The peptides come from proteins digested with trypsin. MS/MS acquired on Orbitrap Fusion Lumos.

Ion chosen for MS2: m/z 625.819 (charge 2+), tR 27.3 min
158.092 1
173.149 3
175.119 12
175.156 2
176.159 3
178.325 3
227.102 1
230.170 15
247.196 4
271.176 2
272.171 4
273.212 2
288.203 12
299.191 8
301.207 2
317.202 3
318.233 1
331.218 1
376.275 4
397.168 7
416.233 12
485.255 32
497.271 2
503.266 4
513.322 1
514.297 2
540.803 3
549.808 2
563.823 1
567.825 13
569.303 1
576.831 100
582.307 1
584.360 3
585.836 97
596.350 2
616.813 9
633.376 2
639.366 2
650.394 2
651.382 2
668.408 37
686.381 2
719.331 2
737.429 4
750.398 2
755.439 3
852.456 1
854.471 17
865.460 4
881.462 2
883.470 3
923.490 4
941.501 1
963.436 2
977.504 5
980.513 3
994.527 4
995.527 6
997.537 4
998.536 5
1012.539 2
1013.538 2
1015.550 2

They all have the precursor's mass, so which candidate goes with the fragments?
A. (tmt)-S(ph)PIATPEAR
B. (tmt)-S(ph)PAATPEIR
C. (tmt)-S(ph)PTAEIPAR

B fits best.

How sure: 0.99
Interpreted peaks:
158.092: y1-17
175.119: y1
230.170: whole tag
271.176: y2-17
288.203: y2
397.168: b1
497.271: y4-17
514.297: y4
576.831: p-98^2+
616.813: p-18^2+
639.366: b5-98
686.381: y6
719.331: b5-18
854.471: y8
865.460: b7-98
963.436: b7